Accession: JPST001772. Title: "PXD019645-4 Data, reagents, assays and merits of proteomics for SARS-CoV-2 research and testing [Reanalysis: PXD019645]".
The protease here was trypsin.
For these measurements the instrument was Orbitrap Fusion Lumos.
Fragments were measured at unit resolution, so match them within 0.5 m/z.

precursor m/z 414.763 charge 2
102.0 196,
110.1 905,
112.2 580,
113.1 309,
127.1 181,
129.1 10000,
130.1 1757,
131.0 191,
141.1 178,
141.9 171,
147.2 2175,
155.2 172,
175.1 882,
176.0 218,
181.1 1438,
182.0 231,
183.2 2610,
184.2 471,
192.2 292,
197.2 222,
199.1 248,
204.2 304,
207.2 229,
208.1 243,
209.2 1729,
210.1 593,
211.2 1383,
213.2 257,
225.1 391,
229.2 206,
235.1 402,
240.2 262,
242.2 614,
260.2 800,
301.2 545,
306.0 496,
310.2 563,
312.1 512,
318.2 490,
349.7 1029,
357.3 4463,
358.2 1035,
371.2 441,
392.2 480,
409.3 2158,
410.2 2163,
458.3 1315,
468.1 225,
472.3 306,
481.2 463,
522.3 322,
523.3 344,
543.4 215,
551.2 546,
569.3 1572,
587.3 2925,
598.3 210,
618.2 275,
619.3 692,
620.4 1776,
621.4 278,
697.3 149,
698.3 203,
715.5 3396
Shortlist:
1. LKETPIK: toss-up
2. LKETPLK: toss-up
The I/L forms fit the peaks equally well.
Neutral mass: 827.511 Da
Fragment assignments for the leading candidate: 129.1 = y1-H2O | 147.2 = y1 | 225.1 = b2-NH3 | 260.2 = y2 | 357.3 = y3 | 371.2 = b3 | 458.3 = y4 | 472.3 = b4 | 551.2 = b5-H2O | 569.3 = b5 | 587.3 = y5 | 715.5 = y6